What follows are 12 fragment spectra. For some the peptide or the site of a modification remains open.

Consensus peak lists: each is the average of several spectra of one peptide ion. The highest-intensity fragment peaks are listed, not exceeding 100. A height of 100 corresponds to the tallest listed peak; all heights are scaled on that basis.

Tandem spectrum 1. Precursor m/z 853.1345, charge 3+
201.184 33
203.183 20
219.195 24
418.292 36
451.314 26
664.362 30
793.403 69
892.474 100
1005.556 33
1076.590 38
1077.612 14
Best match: (+304.21)-IMDEVIAISSEEAIETAK(+304.21) [0.90]
Modifications: an iTRAQ 8-plex tag on the N-terminus and an iTRAQ 8-plex tag on K18
Molecular formula: C97[13C]14H189N25[15N]2O38S
Protein's organism: Arabidopsis thaliana
Peak assignments:
| m/z | ion |
|---|---|
| 418.292 | b(1) |
| 451.314 | y(1) |
| 664.362 | b(3) |
| 793.403 | b(4) |
| 892.474 | b(5) |
| 1005.556 | b(6) |
| 1076.590 | b(7) |

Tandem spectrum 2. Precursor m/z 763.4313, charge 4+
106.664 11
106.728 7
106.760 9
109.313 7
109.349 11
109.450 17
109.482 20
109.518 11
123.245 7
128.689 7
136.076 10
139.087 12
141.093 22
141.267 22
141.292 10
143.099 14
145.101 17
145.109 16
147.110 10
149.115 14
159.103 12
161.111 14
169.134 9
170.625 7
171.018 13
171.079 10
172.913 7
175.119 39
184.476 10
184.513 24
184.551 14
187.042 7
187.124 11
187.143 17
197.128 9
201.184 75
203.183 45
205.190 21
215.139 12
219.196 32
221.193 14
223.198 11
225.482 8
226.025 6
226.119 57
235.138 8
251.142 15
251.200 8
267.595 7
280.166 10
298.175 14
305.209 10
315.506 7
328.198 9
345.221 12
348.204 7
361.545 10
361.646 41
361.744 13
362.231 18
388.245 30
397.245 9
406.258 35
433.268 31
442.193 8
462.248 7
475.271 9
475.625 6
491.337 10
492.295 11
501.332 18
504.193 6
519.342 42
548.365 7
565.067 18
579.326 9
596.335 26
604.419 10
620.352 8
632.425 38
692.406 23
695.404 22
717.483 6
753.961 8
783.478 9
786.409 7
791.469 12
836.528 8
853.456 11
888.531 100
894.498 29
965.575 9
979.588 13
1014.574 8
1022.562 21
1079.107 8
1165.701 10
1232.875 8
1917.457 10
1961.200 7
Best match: (+304.21)-QYVAQIPQLPNTEVWFQRPK(+304.21) [0.90]
Modifications: an iTRAQ 8-plex tag on the N-terminus and an iTRAQ 8-plex tag on K20
Molecular formula: C128[13C]14H220N36[15N]2O36
Peak assignments:
| m/z | ion |
|---|---|
| 136.076 | imm. Y |
| 305.209 | cleaved tag |
| 433.268 | b(1) |
| 548.365 | y(2) |
| 596.335 | b(2) |
| 695.404 | b(3) |
| 853.456 | y(11)^2 |
| 894.498 | b(5) |
| 979.588 | y(5) |
| 1022.562 | y(14)^2 |
| 1079.107 | y(15)^2 |
| 1165.701 | y(6) |

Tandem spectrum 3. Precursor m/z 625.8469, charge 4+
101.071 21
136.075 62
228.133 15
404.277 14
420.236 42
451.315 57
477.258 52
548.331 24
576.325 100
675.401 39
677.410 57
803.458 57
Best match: (+304.21)-N(+0.98)GVVQLIYNNQFQPEK(+304.21) [0.90]
Modifications: an iTRAQ 8-plex tag on the N-terminus, deamidation on N1 and an iTRAQ 8-plex tag on K16
Molecular formula: C99[13C]14H178N28[15N]2O33
Protein's organism: Arabidopsis thaliana
Peak assignments:
| m/z | ion |
|---|---|
| 101.071 | imm. Q |
| 136.075 | imm. Y |
| 228.133 | int(VQ) |
| 420.236 | b(1) |
| 451.315 | y(1) |
| 477.258 | b(2) |
| 548.331 | a(3) |
| 576.325 | b(3) |
| 675.401 | b(4) |
| 677.410 | y(3) |
| 803.458 | b(5) |

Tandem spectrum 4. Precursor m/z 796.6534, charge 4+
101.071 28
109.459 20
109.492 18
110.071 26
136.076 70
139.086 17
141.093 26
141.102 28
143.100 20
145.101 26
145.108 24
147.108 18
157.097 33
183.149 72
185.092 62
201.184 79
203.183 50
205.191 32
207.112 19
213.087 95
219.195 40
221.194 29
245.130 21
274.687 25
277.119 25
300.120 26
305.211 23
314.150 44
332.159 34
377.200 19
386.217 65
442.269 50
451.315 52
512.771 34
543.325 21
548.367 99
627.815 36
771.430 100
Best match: (+304.21)-HTIDPSSPDFQPIPSFEEC(+57.02)FPK(+304.21) [0.90]
Modifications: an iTRAQ 8-plex tag on the N-terminus, carbamidomethylation on C19 and an iTRAQ 8-plex tag on K22
Molecular formula: C131[13C]14H215N33[15N]2O43S
Protein's organism: Arabidopsis thaliana
Peak assignments:
| m/z | ion |
|---|---|
| 101.071 | imm. Q |
| 110.071 | imm. H |
| 274.687 | y(2)^2 |
| 300.120 | int(DPS) |
| 305.211 | cleaved tag |
| 314.150 | int(PSF-H2O) |
| 332.159 | int(PSF) |
| 386.217 | b(4)^2 |
| 442.269 | b(1) |
| 451.315 | y(1) |
| 512.771 | b(7)-H2O^2 |
| 543.325 | b(2) |
| 548.367 | y(2) |
| 627.815 | b(9)^2 |
| 771.430 | b(4) |

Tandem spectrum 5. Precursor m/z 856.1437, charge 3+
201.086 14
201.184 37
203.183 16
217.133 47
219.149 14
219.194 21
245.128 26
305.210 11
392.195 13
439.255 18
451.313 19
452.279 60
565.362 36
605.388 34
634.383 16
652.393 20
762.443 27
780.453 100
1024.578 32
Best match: (+304.21)-FLSQPFFVAEVFTGSPGK(+304.21) [0.90]
Modifications: an iTRAQ 8-plex tag on the N-terminus and an iTRAQ 8-plex tag on K18
Molecular formula: C109[13C]14H184N26[15N]2O31
Protein's organism: Arabidopsis thaliana
Peak assignments:
| m/z | ion |
|---|---|
| 201.086 | int(AE) |
| 217.133 | int(PF-CO) |
| 245.128 | int(PF) |
| 305.210 | cleaved tag |
| 392.195 | int(PFF) |
| 451.313 | y(1) |
| 452.279 | b(1) |
| 565.362 | b(2) |
| 605.388 | y(3) |
| 634.383 | b(3)-H2O |
| 652.393 | b(3) |
| 762.443 | b(4)-H2O |
| 780.453 | b(4) |
| 1024.578 | b(6) |

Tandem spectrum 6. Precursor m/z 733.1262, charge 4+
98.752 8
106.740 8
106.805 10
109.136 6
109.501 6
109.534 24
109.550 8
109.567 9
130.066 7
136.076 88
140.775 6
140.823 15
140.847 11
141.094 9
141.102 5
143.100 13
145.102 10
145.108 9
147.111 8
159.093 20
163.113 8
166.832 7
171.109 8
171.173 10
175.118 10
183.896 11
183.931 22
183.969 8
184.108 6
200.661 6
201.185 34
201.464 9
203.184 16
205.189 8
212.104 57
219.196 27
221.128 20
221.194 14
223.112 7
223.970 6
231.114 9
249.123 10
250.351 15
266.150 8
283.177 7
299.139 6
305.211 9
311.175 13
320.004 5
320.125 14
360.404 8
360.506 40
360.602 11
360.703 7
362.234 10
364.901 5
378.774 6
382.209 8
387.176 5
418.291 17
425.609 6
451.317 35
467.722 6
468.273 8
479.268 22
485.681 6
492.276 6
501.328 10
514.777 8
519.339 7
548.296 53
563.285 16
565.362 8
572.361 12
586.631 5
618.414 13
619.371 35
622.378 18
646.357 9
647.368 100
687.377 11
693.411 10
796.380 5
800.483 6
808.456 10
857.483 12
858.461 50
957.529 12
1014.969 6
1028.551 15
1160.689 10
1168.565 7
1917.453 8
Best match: (+304.21)-GEGVPNVALFTFGDSYYDAGNK(+304.21) [0.99]
Modifications: an iTRAQ 8-plex tag on the N-terminus and an iTRAQ 8-plex tag on K22
Molecular formula: C119[13C]14H197N31[15N]2O41
Protein's organism: Arabidopsis thaliana
Peak assignments:
| m/z | ion |
|---|---|
| 136.076 | imm. Y |
| 283.177 | y(2)^2 |
| 305.211 | cleaved tag |
| 311.175 | int(VPN) |
| 320.125 | int(FGD) |
| 362.234 | b(1) |
| 382.209 | int(PNVA) |
| 451.317 | y(1) |
| 548.296 | b(3) |
| 565.362 | y(2) |
| 619.371 | a(4) |
| 622.378 | y(3) |
| 647.368 | b(4) |
| 693.411 | y(4) |
| 808.456 | y(5) |
| 858.461 | b(6) |
| 957.529 | b(7) |
| 1028.551 | b(8) |

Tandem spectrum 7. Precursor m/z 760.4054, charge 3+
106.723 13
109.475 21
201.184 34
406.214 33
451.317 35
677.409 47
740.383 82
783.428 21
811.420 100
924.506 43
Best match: (+304.21)-SYANALISSFEDPEK(+304.21) [0.90]
Modifications: an iTRAQ 8-plex tag on the N-terminus and an iTRAQ 8-plex tag on K15
Molecular formula: C88[13C]14H159N23[15N]2O33
Protein's organism: Arabidopsis thaliana
Peak assignments:
| m/z | ion |
|---|---|
| 451.317 | y(1) |
| 677.409 | y(3) |
| 740.383 | b(4) |
| 783.428 | a(5) |
| 811.420 | b(5) |
| 924.506 | b(6) |

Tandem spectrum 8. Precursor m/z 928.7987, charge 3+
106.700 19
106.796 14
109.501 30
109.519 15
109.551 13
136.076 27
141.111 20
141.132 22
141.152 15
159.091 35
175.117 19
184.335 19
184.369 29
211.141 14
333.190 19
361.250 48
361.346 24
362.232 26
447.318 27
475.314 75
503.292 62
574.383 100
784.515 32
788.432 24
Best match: (+304.21)-GLVPLVGSYDESWC(+57.02)Q(+0.98)GLDGLASR [0.90]
Modifications: an iTRAQ 8-plex tag on the N-terminus, carbamidomethylation on C14 and deamidation on Q15
Molecular formula: C115[13C]7H190N31[15N]O40S
Protein's organism: Arabidopsis thaliana
Peak assignments:
| m/z | ion |
|---|---|
| 136.076 | imm. Y |
| 159.091 | imm. W |
| 175.117 | y(1) |
| 211.141 | int(PL) |
| 333.190 | y(3) |
| 362.232 | b(1) |
| 447.318 | a(2) |
| 475.314 | b(2) |
| 503.292 | y(5) |
| 574.383 | b(3) |
| 784.515 | b(5) |
| 788.432 | y(8) |

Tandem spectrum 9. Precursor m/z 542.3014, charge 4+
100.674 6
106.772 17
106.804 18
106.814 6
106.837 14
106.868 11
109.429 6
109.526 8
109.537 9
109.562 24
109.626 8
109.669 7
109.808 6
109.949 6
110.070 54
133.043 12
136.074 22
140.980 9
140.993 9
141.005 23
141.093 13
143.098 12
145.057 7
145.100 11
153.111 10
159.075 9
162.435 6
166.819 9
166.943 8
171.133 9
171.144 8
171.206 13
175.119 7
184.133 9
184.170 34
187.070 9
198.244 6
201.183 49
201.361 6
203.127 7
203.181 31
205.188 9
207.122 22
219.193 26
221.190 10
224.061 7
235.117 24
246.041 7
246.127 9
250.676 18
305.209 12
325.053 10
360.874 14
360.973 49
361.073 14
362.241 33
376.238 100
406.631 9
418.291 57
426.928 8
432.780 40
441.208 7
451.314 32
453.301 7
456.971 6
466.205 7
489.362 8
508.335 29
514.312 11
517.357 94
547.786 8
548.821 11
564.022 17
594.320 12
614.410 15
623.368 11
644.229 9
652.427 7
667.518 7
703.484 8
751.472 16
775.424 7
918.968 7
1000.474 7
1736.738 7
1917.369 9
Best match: (+304.21)-LVPHLYC(+57.02)IGDAN(+0.98)GK(+304.21) [0.99]
Modifications: an iTRAQ 8-plex tag on the N-terminus, carbamidomethylation on C7, deamidation on N12 and an iTRAQ 8-plex tag on K14
Molecular formula: C83[13C]14H156N24[15N]2O27S
Protein's organism: Arabidopsis thaliana
Peak assignments:
| m/z | ion |
|---|---|
| 110.070 | imm. H |
| 133.043 | imm. C(cam) |
| 136.074 | imm. Y |
| 305.209 | cleaved tag |
| 376.238 | b(4)^2 |
| 418.291 | b(1) |
| 432.780 | b(5)^2 |
| 451.314 | y(1) |
| 489.362 | a(2) |
| 508.335 | y(2) |
| 514.312 | b(6)^2 |
| 517.357 | b(2) |
| 594.320 | b(7)^2 |
| 614.410 | b(3) |
| 623.368 | y(3) |
| 751.472 | b(4) |

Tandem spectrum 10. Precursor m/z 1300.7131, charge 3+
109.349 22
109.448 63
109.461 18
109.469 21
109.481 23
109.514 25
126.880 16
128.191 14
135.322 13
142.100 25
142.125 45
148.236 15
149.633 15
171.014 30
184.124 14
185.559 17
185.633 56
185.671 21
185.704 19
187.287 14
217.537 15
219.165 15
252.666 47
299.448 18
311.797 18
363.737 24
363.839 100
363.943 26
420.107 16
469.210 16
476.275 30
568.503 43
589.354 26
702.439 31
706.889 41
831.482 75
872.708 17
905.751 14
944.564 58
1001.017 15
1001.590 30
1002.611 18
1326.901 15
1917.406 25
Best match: (+304.21)-GNILELGPENASQVILSNPVLNEGALEELMK(+304.21) [0.60]
Peak assignments:
| m/z | ion |
|---|---|
| 476.275 | b(2) |
| 589.354 | b(3) |
| 702.439 | b(4) |
| 831.482 | b(5) |
| 944.564 | b(6) |
| 1001.590 | b(7) |

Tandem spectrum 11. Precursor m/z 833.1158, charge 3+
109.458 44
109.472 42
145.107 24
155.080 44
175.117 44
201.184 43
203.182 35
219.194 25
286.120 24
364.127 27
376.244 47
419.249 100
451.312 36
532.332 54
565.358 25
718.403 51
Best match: (+304.21)-NIADNPTNVQLPGMYNK(+304.21) [0.90]
Modifications: an iTRAQ 8-plex tag on the N-terminus and an iTRAQ 8-plex tag on K17
Molecular formula: C95[13C]14H177N29[15N]2O33S
Protein's organism: Arabidopsis thaliana
Peak assignments:
| m/z | ion |
|---|---|
| 286.120 | int(PGM) |
| 419.249 | b(1) |
| 451.312 | y(1) |
| 532.332 | b(2) |
| 565.358 | y(2) |

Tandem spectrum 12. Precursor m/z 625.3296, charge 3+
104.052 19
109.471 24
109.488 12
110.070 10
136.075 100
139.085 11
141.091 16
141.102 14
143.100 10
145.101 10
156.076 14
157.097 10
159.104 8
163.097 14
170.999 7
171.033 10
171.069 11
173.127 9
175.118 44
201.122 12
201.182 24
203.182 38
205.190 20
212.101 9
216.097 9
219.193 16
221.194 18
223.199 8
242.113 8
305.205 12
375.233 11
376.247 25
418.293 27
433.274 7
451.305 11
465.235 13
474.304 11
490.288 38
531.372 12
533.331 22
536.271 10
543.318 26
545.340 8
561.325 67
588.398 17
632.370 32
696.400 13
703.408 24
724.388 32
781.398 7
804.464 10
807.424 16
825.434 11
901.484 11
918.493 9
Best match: (+304.21)-AGGAYTMNTASAVTVR [0.99]
Modifications: an iTRAQ 8-plex tag on the N-terminus
Molecular formula: C72[13C]7H132N23[15N]O26S
Peak assignments:
| m/z | ion |
|---|---|
| 104.052 | imm. M |
| 136.075 | imm. Y |
| 173.127 | int(VT-CO) |
| 175.118 | y(1) |
| 201.122 | int(VT) |
| 216.097 | int(NT) |
| 375.233 | y(3) |
| 376.247 | b(1) |
| 433.274 | b(2) |
| 474.304 | y(4) |
| 490.288 | b(3) |
| 533.331 | a(4) |
| 543.318 | b(4)-H2O |
| 545.340 | y(5) |
| 561.325 | b(4) |
| 632.370 | y(6) |
| 696.400 | a(5) |
| 703.408 | y(7) |
| 724.388 | b(5) |
| 804.464 | y(8) |
| 807.424 | b(6)-H2O |
| 825.434 | b(6) |
| 901.484 | y(9)-NH3 |
| 918.493 | y(9) |

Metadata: Organism(s): Arabidopsis thaliana. Fragmentation was carried out by HCD.